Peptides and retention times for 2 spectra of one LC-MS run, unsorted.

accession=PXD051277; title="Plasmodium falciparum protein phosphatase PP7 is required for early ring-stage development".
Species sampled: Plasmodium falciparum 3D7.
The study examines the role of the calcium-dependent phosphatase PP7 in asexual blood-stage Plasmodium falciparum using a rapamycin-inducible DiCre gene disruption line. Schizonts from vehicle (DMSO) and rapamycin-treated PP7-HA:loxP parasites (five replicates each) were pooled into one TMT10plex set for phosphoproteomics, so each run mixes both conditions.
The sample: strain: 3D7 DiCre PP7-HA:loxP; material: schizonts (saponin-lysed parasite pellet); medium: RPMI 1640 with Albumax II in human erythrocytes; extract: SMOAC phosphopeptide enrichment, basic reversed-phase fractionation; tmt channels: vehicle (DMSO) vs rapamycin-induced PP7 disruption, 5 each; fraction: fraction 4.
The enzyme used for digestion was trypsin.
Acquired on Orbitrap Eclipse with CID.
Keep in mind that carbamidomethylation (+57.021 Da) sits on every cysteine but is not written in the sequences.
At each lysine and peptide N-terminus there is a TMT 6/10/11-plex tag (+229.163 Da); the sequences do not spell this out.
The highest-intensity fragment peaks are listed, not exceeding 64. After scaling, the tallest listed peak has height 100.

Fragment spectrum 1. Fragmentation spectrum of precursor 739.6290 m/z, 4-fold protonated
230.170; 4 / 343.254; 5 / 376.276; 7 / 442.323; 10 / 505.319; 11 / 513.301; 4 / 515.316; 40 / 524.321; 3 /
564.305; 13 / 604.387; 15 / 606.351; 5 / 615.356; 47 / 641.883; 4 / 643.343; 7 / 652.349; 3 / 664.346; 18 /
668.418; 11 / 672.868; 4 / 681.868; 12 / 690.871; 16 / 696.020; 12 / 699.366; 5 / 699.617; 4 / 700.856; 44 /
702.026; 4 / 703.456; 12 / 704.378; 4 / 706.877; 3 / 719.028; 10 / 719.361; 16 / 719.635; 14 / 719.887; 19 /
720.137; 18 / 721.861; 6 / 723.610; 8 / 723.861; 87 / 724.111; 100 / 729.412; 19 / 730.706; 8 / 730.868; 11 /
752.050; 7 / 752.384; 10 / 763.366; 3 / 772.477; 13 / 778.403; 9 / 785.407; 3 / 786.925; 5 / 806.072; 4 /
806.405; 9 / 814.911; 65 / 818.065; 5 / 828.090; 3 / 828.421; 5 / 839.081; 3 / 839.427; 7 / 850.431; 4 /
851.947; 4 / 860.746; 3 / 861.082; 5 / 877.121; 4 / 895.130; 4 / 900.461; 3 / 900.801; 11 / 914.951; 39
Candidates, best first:
1. IVPENSRMEDLDAETRS(+79.97)VVEK, probability 95%
Fragment ions:
814.911 b12(2+)
615.356 y9-H3PO4(2+)
700.856 b10(2+)
515.316 y7-H3PO4(2+)
914.951 b14(2+)
729.412 y11-H3PO4(2+)
664.346 y9(2+)
604.387 y3
772.477 y5-H3PO4
564.305 y7(2+)
696.020 b16(3+)
703.456 y4
505.319 y2
668.418 b4
442.323 b2
778.403 y11(2+)
806.405 b12-NH3(2+)
376.276 y1
643.343 b9(2+)
721.861 y10(2+)
861.082 b20(3+) iso1
343.254 b1
786.925 y12-H3PO4(2+)
230.170 cleaved tag
850.431 b13(2+)
513.301 b7(2+)
672.868 y10-H3PO4(2+)
763.366 y17(3+)
860.746 b20(3+)
Elution time: 89.4 minutes

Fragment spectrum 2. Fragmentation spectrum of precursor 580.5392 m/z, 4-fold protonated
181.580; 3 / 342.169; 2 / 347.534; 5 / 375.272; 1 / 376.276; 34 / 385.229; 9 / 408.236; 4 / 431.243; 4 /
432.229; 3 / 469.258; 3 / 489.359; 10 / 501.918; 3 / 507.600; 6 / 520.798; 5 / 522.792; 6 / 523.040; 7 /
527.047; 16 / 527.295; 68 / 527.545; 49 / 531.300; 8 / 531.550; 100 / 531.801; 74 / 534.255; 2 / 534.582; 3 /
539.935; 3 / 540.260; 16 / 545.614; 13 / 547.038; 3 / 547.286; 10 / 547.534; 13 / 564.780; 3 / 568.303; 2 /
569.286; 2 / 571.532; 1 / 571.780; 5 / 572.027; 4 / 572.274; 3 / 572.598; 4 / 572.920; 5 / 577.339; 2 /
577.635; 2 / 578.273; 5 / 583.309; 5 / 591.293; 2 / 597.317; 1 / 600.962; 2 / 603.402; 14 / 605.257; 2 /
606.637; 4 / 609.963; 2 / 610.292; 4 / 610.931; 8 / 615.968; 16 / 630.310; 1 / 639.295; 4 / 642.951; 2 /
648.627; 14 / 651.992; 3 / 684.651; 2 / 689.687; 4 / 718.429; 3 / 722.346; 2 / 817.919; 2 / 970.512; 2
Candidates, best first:
1. SDHNKLS(+79.97)S(+79.97)NDNIK, probability 99%
Fragment ions:
376.276 y1
648.627 b12(3+)
603.402 y3
489.359 y2
385.229 b6(3+)
610.931 b11(3+)
572.920 b10(3+)
520.798 b5(2+)
347.534 b5(3+)
432.229 b2
718.429 y4
577.339 b6(2+)
342.169 b4(2+)
591.293 y8-H3PO4(2+)
569.286 b3
Elution time: 52.3 minutes